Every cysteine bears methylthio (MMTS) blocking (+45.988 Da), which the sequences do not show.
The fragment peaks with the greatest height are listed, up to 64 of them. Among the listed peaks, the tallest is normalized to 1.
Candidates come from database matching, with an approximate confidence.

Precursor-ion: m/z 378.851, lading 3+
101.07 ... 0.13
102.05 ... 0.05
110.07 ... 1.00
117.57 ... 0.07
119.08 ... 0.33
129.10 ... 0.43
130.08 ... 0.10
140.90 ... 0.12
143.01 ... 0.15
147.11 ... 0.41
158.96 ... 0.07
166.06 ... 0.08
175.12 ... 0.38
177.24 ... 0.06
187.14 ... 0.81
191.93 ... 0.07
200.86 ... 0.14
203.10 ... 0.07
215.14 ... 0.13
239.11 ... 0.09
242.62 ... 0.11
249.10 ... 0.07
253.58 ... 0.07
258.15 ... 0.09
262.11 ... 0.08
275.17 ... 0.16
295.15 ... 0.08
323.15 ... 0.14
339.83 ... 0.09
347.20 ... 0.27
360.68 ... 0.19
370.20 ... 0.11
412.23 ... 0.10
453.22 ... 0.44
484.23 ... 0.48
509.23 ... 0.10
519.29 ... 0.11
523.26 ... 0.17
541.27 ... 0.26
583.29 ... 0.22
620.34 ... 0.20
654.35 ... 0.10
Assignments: 175.12: y1 +R, 484.23: y4 +HGD, 242.62: y4 2+, 583.29: y5 +V, 360.68: y6 2+ +H, 453.22: y9 2+ +GGA, 323.15: internal GGAH, 101.07: imm. Q, 110.07: imm. H
Candidate sequences:
  TQGGAHVHGDR	firm
Formula: C45H71N19O16
Monoisotopic mass: 1133.5326 Da
Share of listed intensity explained: 37%
Backbone bonds with an ion: 5 of 10
From protein: Xylulose kinase (XYLB, A0A8V1A9R9)
Residues: 44-54
Measured neutral mass: 1133.531 Da
Residues the ladder does not order: T1-Q2, G3-A5, H8-D10

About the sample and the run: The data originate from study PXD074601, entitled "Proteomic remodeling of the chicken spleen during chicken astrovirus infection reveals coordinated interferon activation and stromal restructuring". The biological material was derived from Gallus gallus. Protease: trypsin. Mass spectrometer: Q Exactive.